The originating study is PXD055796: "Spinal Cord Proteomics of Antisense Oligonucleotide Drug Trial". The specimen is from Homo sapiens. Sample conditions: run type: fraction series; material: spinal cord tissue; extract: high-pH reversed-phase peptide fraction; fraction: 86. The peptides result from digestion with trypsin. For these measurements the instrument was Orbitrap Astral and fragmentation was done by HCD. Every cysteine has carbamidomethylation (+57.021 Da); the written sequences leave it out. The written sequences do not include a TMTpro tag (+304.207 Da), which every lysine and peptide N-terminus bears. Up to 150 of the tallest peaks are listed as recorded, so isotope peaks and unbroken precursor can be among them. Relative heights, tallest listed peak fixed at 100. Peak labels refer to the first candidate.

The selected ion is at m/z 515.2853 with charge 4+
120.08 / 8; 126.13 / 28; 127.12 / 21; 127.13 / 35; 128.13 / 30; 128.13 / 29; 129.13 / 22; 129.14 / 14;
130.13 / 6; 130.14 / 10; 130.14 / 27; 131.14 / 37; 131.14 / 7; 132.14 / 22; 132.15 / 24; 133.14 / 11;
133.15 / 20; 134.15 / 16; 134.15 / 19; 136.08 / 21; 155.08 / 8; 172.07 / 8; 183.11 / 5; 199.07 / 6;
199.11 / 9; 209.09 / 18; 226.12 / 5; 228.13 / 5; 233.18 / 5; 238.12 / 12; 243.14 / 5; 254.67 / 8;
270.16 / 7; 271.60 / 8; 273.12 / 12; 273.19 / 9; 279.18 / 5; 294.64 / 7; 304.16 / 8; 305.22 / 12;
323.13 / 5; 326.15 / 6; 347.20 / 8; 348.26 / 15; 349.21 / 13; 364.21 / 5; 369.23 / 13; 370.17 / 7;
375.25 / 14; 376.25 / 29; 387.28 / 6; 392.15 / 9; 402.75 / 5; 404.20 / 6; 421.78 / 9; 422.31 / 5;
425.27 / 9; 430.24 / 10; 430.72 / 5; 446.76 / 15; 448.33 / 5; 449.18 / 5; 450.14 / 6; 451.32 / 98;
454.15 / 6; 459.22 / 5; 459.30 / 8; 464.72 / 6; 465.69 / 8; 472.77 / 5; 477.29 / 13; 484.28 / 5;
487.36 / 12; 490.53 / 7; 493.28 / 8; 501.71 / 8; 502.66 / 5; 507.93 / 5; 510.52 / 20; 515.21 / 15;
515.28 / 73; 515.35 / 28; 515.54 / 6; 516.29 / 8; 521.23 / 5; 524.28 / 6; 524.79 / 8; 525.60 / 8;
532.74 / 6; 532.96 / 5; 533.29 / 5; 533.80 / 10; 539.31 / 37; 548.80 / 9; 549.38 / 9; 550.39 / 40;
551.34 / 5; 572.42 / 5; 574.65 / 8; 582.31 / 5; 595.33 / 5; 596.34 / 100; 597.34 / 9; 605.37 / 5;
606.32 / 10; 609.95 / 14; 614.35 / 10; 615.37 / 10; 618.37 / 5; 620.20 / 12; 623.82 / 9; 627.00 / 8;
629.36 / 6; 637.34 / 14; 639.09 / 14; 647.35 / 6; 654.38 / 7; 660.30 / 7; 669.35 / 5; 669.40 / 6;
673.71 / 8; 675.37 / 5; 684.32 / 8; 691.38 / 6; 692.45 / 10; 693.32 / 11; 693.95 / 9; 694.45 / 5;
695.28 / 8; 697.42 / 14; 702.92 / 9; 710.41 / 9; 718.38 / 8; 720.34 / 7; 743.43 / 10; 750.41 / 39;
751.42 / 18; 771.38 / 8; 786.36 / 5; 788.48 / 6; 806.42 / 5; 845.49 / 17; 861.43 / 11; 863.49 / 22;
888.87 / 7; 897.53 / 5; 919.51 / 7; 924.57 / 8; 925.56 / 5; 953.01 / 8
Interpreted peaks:
451.32  y1
550.39  y2
697.42  y3
349.21  y3^2
533.80  y7^2
376.25  b1
539.31  b2
596.34  b3
750.41  b5
863.49  b6
524.79  y7-H2O^2
675.37  b4-H2O
845.49  b6-H2O
348.26  a1
515.28  precursor^4
273.12  internal TGN
370.17  internal PTGN
136.08  Imm-Y
126.13  reporter
127.12  reporter
127.13  reporter
128.13  reporter
128.13  reporter
129.13  reporter
129.14  reporter
130.13  reporter
130.14  reporter
130.14  reporter
131.14  reporter
131.14  reporter
132.14  reporter
132.15  reporter
133.14  reporter
133.15  reporter
134.15  reporter
134.15  reporter
597.34  b3 iso1
Sequence: AYGPGIEPTGNM(ox)VK (almost certain)
PTMs: oxidation on M12
Theoretical neutral mass: 2057.1113 Da
Explained intensity: 51%
Bonds covered: 9 of 13
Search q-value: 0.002
Stretches of unproven order: P4-G5, P8-N11